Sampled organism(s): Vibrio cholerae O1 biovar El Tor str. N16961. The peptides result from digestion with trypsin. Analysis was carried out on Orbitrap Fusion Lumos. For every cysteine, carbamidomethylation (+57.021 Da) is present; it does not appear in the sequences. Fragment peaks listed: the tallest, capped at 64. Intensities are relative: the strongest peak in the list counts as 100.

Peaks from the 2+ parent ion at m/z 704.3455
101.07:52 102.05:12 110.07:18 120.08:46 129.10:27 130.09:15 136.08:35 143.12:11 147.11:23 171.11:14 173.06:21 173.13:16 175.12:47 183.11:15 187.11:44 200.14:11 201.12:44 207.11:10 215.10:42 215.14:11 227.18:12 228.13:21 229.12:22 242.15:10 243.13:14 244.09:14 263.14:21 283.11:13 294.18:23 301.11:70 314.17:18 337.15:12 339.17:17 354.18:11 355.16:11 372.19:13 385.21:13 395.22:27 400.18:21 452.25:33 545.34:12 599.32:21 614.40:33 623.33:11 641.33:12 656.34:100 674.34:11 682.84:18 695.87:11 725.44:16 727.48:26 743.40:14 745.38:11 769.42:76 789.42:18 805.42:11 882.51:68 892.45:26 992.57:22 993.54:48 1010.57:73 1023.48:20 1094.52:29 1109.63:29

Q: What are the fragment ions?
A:
- a2+, 187.11
- b2+, 215.10
- y10+, 1094.52
- y1-H2O+, 129.10
- y8+, 892.45
- y1+, 147.11
- y9+, 1023.48
- b3+, 314.17
- y1-NH3+, 130.09
- b4+, 385.21
- y5+, 545.34
- Imm-E, 102.05
- y7+, 805.42

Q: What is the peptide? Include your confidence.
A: DVVAMSEMDLGIK, 0.99